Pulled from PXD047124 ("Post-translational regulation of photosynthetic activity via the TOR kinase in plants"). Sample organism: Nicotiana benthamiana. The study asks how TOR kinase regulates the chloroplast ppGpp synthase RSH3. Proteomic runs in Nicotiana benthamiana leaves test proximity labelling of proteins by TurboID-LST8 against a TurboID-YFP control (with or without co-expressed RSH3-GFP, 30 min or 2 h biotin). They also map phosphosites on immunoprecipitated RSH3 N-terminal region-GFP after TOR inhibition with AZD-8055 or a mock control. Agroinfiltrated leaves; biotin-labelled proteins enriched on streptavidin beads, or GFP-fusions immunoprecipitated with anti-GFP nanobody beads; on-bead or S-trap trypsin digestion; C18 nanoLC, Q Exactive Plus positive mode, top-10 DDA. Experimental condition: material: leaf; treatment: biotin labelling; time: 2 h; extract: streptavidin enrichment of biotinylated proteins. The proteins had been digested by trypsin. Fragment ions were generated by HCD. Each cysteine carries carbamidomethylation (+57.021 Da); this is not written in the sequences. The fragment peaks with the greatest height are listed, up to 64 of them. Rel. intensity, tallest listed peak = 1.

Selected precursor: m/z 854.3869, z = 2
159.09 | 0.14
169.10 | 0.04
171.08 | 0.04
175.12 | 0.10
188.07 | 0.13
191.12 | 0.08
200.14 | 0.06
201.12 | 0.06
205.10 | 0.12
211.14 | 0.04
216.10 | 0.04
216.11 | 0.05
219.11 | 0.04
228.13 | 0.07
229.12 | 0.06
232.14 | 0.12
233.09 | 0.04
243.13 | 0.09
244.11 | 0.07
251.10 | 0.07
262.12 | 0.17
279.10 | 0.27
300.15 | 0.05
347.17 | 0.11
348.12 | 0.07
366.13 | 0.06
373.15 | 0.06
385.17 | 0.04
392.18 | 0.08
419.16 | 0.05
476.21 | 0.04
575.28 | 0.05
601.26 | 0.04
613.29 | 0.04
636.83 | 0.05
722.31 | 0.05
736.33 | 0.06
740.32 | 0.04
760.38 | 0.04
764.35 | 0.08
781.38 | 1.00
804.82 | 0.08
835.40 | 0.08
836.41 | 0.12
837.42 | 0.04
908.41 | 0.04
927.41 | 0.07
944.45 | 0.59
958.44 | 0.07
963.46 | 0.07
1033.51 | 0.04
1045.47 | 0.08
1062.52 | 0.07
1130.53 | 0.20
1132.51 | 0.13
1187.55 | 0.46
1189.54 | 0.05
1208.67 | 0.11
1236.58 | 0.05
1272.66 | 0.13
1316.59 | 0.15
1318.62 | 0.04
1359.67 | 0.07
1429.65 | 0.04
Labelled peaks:
  175.12 y1+
  613.29 y5+
  781.38 y7+
  944.45 y8+
  1130.53 y9+
  1187.55 y10+
  1316.59 y11+
  279.10 b2+
  392.18 b3+
  251.10 a2+
  169.10 int. PA
  201.12 int. DL-CO
  216.11 int. GW-CO
  229.12 int. DL
  243.13 int. LE
  244.11 int. GW
  300.15 int. LEG
  373.15 int. EGW
  159.09 immonium W
Best candidate: YDLEGWYPASSTYR
Confidence: 0.99
Modifications: none
Theoretical neutral mass: 1706.7577 Da
Precursor error: +0.9 ppm
Stretches of unproven order: Y1-D2, P8-A9, S10-Y13